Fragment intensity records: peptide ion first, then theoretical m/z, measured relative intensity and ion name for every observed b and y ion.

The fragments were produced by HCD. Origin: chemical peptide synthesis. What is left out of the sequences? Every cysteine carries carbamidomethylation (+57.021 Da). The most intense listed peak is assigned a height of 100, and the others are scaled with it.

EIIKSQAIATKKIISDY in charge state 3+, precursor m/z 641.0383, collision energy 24
182.081   61 = y1
243.134   47 = b2
297.108   35 = y2
350.205   2 = b6++
356.218   6 = b3
384.140   23 = y3
385.724   10 = b7++
433.753   5 = y7++
442.266   8 = b8++
477.785   5 = b9++
484.277   15 = y8++
497.224   6 = y4
519.795   29 = y9++
528.308   11 = b10++
571.345   3 = b5
576.337   11 = y10++
610.308   3 = y5
611.856   5 = y11++
656.403   15 = b12++
675.885   3 = y12++
699.404   3 = b6
712.945   24 = b13++
719.401   48 = y13++
738.403   13 = y6
769.487   47 = b14++
770.441   35 = b7
783.448   63 = y14++
813.003   29 = b15++
839.991   100 = y15++
866.498   11 = y7
870.517   29 = b16++
883.525   6 = b8
954.562   5 = b9
967.546   21 = y8
1038.583   29 = y9
1055.609   3 = b10
1151.667   3 = y10

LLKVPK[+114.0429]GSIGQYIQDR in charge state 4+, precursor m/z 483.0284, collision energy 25
175.119   8 = y1
209.606   2 = y3++
227.175   9 = b2
266.148   9 = y4++
290.146   9 = y2
347.680   7 = y5++
355.270   5 = b3
369.901   1 = b10+++
397.268   1 = b6++
412.587   4 = b11+++
418.204   100 = y3
440.220   1 = y7++
454.339   22 = b4
469.295   3 = b8++
525.837   3 = b9++
531.289   50 = y4
554.348   4 = b10++
568.313   3 = y14+++
606.007   2 = y15+++
618.377   28 = b11++
694.352   41 = y5
699.909   25 = b12++
738.384   4 = y12++
756.451   1 = b13++
787.918   2 = y13++
793.529   2 = b6
822.410   2 = y6
879.432   2 = y7
937.583   2 = b8

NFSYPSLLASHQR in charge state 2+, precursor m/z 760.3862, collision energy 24
175.119   5 = y1
262.119   34 = b2
303.178   4 = y2
349.151   12 = b3
440.236   4 = y3
504.783   23 = y9++
512.214   4 = b4
527.268   7 = y4
586.315   16 = y10++
598.306   11 = y5
629.831   23 = y11++
703.365   6 = y12++
711.390   11 = y6
824.474   3 = y7
911.506   6 = y8
922.467   2 = b8
1008.559   100 = y9
1080.536   3 = b10
1171.622   11 = y10
1217.595   2 = b11
1258.654   16 = y11

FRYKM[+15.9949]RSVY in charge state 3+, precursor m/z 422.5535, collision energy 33
182.081   100 = y1
281.150   3 = y2
298.171   4 = b4++
304.177   26 = b2
400.210   1 = y6++
449.739   12 = b6++
467.240   8 = b3
493.255   49 = b7++
524.283   14 = y4
542.790   28 = b8++
559.792   5 = y8++
595.335   11 = b4
671.318   9 = y5

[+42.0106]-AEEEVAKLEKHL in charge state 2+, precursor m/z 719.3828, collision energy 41
132.102   1 = y1
243.098   70 = b2
269.161   100 = y2
372.140   58 = b3
397.256   14 = y3
501.183   42 = b4
526.298   13 = y4
600.251   13 = b5
639.382   11 = y5
653.836   2 = b11++
767.477   8 = y6
838.515   12 = y7
912.467   5 = b8
937.583   6 = y8
1041.510   2 = b9
1066.625   4 = y9

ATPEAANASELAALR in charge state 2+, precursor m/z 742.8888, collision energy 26
173.092   2 = b2
175.119   2 = y1
288.203   1 = y2
359.240   3 = y3
399.187   1 = b4
430.277   2 = y4
470.225   2 = b5
541.262   2 = b6
543.361   2 = y5
656.846   100 = y13++
672.404   2 = y6
707.370   2 = y14++
759.436   10 = y7
830.473   6 = y8
944.516   9 = y9
1015.553   8 = y10
1086.590   8 = y11
1215.633   2 = y12
1312.686   4 = y13

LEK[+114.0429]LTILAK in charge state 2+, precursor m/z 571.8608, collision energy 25
147.113   26 = y1
218.150   24 = y2
243.134   46 = b2
331.234   30 = y3
444.318   11 = y4
450.797   69 = y7++
463.289   3 = b7++
485.272   44 = b3
515.319   50 = y8++
545.366   36 = y5
598.356   15 = b4
658.450   65 = y6
699.404   7 = b5
812.488   19 = b6
900.588   100 = y7
925.572   19 = b7
996.609   23 = b8
1029.630   16 = y8

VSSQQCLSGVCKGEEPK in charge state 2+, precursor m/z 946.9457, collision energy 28
244.166   7 = y2
559.272   2 = y5
847.398   3 = y7
853.895   4 = y15++
897.411   3 = y16++
946.466   6 = y8
947.425   100 = b9
1003.488   3 = y9
1090.520   5 = y10
1203.604   2 = y11
1363.634   2 = y12
1649.726   2 = b15

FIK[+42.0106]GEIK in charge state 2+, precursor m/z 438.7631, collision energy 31
147.113   15 = y1
260.197   22 = y2
261.160   6 = b2
308.687   3 = y5++
365.229   7 = y6++
389.239   3 = y3
431.265   6 = b3
446.261   27 = y4
488.287   2 = b4
616.366   100 = y5
729.451   24 = y6

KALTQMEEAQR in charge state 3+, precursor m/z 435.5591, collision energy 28
175.119   16 = y1
187.611   2 = y3++
200.139   2 = b2
271.668   3 = b5++
303.178   14 = y2
313.223   12 = b3
374.215   51 = y3
382.174   5 = y6++
401.710   1 = b7++
414.271   13 = b4
503.257   100 = y4
542.330   59 = b5
632.300   68 = y5
673.370   23 = b6
763.340   26 = y6
802.413   6 = b7
931.455   1 = b8

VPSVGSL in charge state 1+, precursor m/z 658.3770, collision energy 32
132.102   4 = y1
197.128   39 = b2
219.134   15 = y2
276.155   12 = y3
284.160   81 = b3
375.224   12 = y4
383.229   33 = b4
440.250   11 = b5
462.256   5 = y5
527.282   12 = b6
559.309   100 = y6

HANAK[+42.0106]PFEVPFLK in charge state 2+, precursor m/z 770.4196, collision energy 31
147.113   13 = y1
209.103   61 = b2
260.197   22 = y2
323.146   11 = b3
331.174   1 = b6++
394.183   17 = b4
404.709   5 = b7++
407.265   7 = y3
469.230   10 = b8++
504.318   100 = y4
518.764   5 = b9++
564.289   72 = b5
567.291   1 = b10++
603.386   16 = y5
661.342   1 = b6
732.429   4 = y6
808.410   6 = b7
879.497   3 = y7
937.453   29 = b8
976.550   61 = y8
1036.521   53 = b9
1146.656   11 = y9
1217.693   10 = y10
1280.642   10 = b11
1331.736   26 = y11
1393.726   6 = b12
1402.773   11 = y12